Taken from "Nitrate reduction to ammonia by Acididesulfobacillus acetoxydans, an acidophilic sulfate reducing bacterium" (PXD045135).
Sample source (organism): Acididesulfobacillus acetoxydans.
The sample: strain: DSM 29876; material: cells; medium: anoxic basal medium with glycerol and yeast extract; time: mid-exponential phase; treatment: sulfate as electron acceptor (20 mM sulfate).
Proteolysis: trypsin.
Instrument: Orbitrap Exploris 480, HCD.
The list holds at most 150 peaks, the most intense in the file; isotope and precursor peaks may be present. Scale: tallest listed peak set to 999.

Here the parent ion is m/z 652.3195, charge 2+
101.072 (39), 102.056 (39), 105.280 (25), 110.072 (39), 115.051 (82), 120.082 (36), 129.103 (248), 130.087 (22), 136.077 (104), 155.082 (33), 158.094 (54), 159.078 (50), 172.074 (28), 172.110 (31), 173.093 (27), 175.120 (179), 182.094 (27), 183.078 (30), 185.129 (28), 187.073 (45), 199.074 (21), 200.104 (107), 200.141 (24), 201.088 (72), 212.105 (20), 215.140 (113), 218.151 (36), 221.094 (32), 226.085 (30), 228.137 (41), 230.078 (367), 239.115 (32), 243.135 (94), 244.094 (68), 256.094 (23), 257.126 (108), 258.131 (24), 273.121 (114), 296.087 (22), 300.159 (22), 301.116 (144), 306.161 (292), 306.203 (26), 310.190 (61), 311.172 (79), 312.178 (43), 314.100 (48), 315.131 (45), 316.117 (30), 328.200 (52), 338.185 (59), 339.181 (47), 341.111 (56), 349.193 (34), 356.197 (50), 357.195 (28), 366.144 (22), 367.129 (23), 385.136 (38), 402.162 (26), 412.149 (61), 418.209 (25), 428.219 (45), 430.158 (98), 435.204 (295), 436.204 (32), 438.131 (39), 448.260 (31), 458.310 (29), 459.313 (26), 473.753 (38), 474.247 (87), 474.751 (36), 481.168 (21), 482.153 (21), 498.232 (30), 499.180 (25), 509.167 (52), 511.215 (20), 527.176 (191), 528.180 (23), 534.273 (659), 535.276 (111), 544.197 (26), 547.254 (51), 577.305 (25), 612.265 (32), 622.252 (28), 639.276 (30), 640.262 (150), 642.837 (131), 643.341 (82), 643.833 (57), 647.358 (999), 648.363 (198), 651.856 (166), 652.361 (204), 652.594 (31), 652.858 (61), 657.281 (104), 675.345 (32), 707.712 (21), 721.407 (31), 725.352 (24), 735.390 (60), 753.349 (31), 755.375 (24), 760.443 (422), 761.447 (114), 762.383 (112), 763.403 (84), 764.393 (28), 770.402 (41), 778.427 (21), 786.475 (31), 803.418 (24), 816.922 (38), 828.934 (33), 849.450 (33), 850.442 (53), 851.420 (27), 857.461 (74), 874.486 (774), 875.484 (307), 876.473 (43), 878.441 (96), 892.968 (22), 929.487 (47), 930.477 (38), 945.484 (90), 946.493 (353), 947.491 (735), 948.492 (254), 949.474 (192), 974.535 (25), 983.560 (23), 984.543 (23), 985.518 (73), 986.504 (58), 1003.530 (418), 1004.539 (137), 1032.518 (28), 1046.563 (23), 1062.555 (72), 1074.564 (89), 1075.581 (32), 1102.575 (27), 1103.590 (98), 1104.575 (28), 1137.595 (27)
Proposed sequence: GGDAENLIVEMR, probability 99%
Chemical formula: C53H90N16O20S | Error: +0.5 ppm | Intensity explained: 53% | Bond coverage: 10 of 11 | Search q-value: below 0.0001 | Source protein: Serine--tRNA ligase (serS, A0A8S0W1T1) | Residues: 65-76 | Species: Acididesulfobacillus acetoxydans | Stretches of unproven order: none
Interpreted peaks:
- y5, 647.358
- y7, 874.486
- y4, 534.273
- y6, 760.443
- y8, 1003.530
- b3, 230.078
- y7+i, 875.484
- y3, 435.204
- y2, 306.161
- y5+i, 648.363
- b6-NH3, 527.176
- y1, 175.120
- b7-NH3, 640.262
- b4, 301.116
- y8+i, 1004.539
- a4, 273.121
- y6+i, 761.447
- y4+i, 535.276
- b7, 657.281
- b5, 430.158
- y9, 1074.564
- b2, 115.051
- y7-NH3, 857.461
- y8-H2O, 985.518
- internal AE, 201.088
- internal EN, 244.094
- b5-H2O, 412.149
- y8-NH3, 986.504
- y1-NH3, 158.094
- internal DA, 187.073
- internal AEN, 315.131
- internal AENL, 428.219
- internal NL, 228.137
- E immonium, 102.056
- y3+i, 436.204
- b8-NH3, 753.349
- internal EN-H2O, 226.085
- internal DAE, 316.117
- b7-H2O, 639.276
- internal AE-H2O, 183.078
- internal AE-CO, 173.093
- b6, 544.197
- a5, 402.162
- internal NL-CO, 200.141
- b6-NH3+i, 528.180
Likely also present: TGSIKPHTKFSGEVYVLSKEEGGR/4 at m/z 652.35, with b2 159.078, y4 418.209, y6 675.345, b7 721.407, y7 762.383, y9 974.535, y10 1137.595